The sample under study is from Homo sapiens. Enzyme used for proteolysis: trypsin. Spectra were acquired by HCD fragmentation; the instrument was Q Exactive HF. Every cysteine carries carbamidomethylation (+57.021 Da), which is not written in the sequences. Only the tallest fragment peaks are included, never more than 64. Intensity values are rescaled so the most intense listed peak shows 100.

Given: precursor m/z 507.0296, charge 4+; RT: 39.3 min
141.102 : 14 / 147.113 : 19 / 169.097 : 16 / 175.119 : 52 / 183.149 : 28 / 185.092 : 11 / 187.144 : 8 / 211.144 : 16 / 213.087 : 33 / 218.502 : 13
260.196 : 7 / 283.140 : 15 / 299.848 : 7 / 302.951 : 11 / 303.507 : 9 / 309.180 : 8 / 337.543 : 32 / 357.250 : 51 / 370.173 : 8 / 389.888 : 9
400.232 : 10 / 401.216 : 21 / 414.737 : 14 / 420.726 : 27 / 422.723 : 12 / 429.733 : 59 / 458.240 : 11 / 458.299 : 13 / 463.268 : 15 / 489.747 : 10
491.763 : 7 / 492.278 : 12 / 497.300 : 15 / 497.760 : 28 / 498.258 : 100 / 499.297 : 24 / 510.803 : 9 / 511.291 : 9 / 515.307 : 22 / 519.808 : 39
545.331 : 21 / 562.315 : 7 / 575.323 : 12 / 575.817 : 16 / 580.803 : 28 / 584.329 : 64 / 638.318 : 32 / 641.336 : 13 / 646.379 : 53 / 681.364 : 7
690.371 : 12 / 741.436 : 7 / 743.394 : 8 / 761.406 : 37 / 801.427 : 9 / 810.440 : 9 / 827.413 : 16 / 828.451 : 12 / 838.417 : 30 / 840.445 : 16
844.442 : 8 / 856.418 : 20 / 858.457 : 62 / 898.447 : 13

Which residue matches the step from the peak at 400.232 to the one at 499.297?
Delta = 99.065; match: valine (V) (residue mass 99.068).

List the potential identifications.
KRDVKNSPLEPDTSTPLK
Certainty: 0.99
Could also be: n/a

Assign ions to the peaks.
147.113 is y1 +K, 260.196 is y2 +L, 357.250 is y3 +P, 458.299 is y4 +T, 545.331 is y5 +S, 646.379 is y6 +T, 761.406 is y7 +D, 858.457 is y8 +P, 429.733 is y8^2, 400.232 is b3 +KRD, 499.297 is b4 +V, 741.436 is b6 +KN, 414.737 is b7^2 +S, 463.268 is b8^2 +P, 309.180 is b8^3, 519.808 is b9^2 +L, 584.329 is b10^2 +E, 389.888 is b10^3, 690.371 is b12^2 +PD, 743.394 is y7-H2O, 840.445 is y8-H2O, 420.726 is y8-H2O^2, 510.803 is b9-H2O^2, 511.291 is b9-NH3^2, 575.323 is b10-H2O^2, 575.817 is b10-NH3^2, 681.364 is b12-H2O^2, 183.149 is internal PL-CO, 185.092 is internal SP, 211.144 is internal PL, 213.087 is internal PD

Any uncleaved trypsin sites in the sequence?
The enzyme failed to cut after K1, R2 and K5, giving a count of 3.

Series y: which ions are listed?
y1, y2, y3, y4, y5, y6, y7 and y8.